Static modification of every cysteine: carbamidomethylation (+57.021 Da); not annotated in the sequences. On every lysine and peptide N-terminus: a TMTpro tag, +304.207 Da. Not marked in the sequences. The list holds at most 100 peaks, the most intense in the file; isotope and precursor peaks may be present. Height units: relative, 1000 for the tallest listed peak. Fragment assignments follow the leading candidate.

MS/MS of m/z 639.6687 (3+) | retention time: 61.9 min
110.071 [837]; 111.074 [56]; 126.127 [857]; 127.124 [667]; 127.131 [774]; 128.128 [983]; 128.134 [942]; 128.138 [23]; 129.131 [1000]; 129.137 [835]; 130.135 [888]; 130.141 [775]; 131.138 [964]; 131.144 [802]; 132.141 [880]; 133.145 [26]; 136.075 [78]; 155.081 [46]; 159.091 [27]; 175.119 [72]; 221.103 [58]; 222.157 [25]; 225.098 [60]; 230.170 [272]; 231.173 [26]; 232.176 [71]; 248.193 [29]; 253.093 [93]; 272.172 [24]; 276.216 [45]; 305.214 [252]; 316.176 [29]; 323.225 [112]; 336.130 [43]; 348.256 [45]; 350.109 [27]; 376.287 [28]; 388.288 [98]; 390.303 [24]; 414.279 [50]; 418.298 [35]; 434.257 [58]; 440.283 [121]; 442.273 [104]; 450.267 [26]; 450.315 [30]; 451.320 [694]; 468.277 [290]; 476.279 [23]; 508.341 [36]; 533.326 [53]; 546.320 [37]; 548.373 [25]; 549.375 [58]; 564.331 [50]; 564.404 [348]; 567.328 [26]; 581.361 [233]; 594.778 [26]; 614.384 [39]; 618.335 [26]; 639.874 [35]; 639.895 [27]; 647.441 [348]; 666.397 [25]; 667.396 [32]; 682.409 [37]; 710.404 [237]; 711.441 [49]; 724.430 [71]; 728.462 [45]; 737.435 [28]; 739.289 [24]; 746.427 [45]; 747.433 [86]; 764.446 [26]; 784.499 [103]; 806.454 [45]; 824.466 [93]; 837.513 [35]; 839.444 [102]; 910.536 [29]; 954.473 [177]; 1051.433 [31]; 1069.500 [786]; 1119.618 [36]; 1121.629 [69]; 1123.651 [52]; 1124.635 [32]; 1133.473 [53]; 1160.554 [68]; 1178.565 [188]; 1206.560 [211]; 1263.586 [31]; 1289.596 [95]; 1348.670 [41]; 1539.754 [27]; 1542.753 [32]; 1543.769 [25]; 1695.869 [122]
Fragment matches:
129.131: tag reporter
128.128: tag reporter
131.138: tag reporter
128.134: tag reporter
130.135: tag reporter
132.141: tag reporter
126.127: tag reporter
110.071: H immonium
129.137: tag reporter
131.144: tag reporter
1069.500: b6
130.141: tag reporter
127.131: tag reporter
451.320: y1
127.124: tag reporter
564.404: y2
647.441: y3-CH4SO
468.277: b1
305.214: intact tag
710.404: b3
581.361: b2
1206.560: b7
1178.565: a7
954.473: b5
440.283: a1
784.499: y4-CH4SO
839.444: b4
1289.596: b8-CH4SO
253.093: int DH
136.075: Y immonium
225.098: int DH-CO
111.074: H immonium iso1
711.441: y3
682.409: a3
133.145: tag reporter
618.335: prec-CH4SO^3
594.778: b7-H2O^2
128.138: tag reporter
Candidate sequences:
1) YLEEDDHM(+15.99)IK, firm, 99%
Modified residues: oxidation on M8
Calculated monoisotopic mass: 1915.9847 Da
Precursor error: -0.2 ppm
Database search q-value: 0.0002
From protein: Nestin (Nes, Q6P5H2)
Position in protein: 897-906
Observed mass: 1915.984 Da
Order not shown by the fragments: none

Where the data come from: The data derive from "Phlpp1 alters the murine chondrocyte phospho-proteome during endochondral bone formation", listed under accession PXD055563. Sample origin: Mus musculus. Conditions of this sample: material: chondrocytes; extract: total protein (unenriched); fraction: 06. The digest was prepared with trypsin. MS used: Orbitrap Fusion Lumos.